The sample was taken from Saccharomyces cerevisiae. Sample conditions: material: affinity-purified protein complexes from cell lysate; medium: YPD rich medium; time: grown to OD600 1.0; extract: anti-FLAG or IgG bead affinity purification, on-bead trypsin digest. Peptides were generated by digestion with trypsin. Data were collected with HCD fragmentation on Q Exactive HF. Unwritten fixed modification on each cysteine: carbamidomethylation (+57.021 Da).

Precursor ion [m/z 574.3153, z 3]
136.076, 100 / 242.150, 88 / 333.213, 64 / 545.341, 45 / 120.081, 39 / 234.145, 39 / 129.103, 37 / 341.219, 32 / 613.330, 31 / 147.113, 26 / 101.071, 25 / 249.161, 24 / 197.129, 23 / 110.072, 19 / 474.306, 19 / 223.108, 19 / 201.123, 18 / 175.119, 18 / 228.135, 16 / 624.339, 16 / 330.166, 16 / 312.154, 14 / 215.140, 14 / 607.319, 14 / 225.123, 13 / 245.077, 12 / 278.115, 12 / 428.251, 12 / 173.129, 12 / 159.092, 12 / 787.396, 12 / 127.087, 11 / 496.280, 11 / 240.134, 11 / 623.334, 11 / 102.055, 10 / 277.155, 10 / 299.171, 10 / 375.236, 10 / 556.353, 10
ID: INHLEVDQNIAVISR
Confidence in the match: 0.90
Chemical formula: C74H125N23O24
Intensity explained: 22%
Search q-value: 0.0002
Order not fixed by the main ion series: I1-N2, H3-E5, V6-I10, I13-S14
Labelled peaks:
136.076, 100 (n/a) / 242.150, 88 (n/a) / 333.213, 64 (n/a) / 545.341, 45 (y5) / 120.081, 39 (n/a) / 234.145, 39 (n/a) / 129.103, 37 (n/a) / 341.219, 32 (n/a) / 613.330, 31 (y11-H2O²⁺) / 147.113, 26 (n/a) / 101.071, 25 (imm. Q) / 249.161, 24 (n/a) / 197.129, 23 (n/a) / 110.072, 19 (imm. H) / 474.306, 19 (y4) / 223.108, 19 (n/a) / 201.123, 18 (n/a) / 175.119, 18 (y1) / 228.135, 16 (b2) / 624.339, 16 (n/a) / 330.166, 16 (n/a) / 312.154, 14 (n/a) / 215.140, 14 (n/a) / 607.319, 14 (b5) / 225.123, 13 (n/a) / 245.077, 12 (n/a) / 278.115, 12 (n/a) / 428.251, 12 (n/a) / 173.129, 12 (n/a) / 159.092, 12 (n/a) / 787.396, 12 (n/a) / 127.087, 11 (n/a) / 496.280, 11 (n/a) / 240.134, 11 (n/a) / 623.334, 11 (n/a) / 102.055, 10 (imm. E) / 277.155, 10 (n/a) / 299.171, 10 (n/a) / 375.236, 10 (y3) / 556.353, 10 (n/a)